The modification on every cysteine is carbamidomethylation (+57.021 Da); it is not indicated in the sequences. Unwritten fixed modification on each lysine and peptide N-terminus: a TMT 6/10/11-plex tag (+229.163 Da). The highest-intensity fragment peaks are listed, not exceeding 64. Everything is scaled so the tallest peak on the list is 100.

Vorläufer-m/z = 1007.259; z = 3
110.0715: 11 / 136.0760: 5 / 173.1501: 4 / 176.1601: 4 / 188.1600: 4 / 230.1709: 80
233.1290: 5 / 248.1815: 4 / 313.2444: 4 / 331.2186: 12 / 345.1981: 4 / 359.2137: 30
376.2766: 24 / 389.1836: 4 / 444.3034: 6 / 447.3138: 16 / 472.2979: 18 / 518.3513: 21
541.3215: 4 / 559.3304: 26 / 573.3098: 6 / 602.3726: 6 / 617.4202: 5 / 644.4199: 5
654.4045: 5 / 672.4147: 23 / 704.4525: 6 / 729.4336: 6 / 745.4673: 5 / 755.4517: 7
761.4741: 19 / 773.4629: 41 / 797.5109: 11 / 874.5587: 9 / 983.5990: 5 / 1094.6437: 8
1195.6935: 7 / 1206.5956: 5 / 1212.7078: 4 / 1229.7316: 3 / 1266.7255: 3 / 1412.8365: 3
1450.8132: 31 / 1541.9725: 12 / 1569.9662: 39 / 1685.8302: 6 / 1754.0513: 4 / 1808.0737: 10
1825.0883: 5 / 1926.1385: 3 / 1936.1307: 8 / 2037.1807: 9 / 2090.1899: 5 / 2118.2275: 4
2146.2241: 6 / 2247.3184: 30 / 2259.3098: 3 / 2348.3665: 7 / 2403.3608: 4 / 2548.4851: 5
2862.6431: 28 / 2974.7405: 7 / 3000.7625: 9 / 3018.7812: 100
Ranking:
* ELSLTPITGAKPSATGYLGSVAAK (0.99)
Molecular formula: C128[13C]12H234N29[15N]3O40 | Matched intensity: 72% | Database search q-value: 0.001 | Source protein: Protein Wiz (WIZ, O95785) | Taxon: Homo sapiens | Precursor neutral mass: 3018.755 Da | Residues whose order the peaks leave open: P6-I7, G9-A10, P12-S13, G16-Y17
What each peak is: Y immonium = 136.0760, cleaved tag = 230.1709, a(1) = 331.2186, b(1) = 359.2137, y(1) = 376.2766, a(2) = 444.3034, y(2) = 447.3138, b(2) = 472.2979, y(3) = 518.3513, b(3)-H2O = 541.3215, b(3) = 559.3304, y(4) = 617.4202, a(4) = 644.4199, b(4)-H2O = 654.4045, b(4) = 672.4147, y(5) = 704.4525, a(5) = 745.4673, b(5)-H2O = 755.4517, y(6) = 761.4741, b(5) = 773.4629, int PITGAK = 797.5109, y(7) = 874.5587, b(7) = 983.5990, y(9) = 1094.6437, y(10) = 1195.6935, b(10) = 1212.7078, y(11) = 1266.7255, y(13) = 1450.8132, a(11) = 1541.9725, b(11) = 1569.9662, b(13) = 1754.0513, y(14) = 1808.0737, b(14) = 1825.0883, b(15) = 1926.1385, y(16) = 1936.1307, y(17) = 2037.1807, a(17) = 2118.2275, b(17) = 2146.2241, y(19) = 2247.3184, b(18) = 2259.3098, y(20) = 2348.3665, b(20) = 2403.3608, y(22) = 2548.4851

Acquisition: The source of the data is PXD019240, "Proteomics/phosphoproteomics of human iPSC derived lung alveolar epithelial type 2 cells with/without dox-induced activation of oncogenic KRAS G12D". The biological material was derived from Homo sapiens. Digestion was done with trypsin. The instrument used was Q Exactive HF-X. These are deconvoluted peaks, so an ion of higher charge, the precursor included, can appear at its 1+ m/z.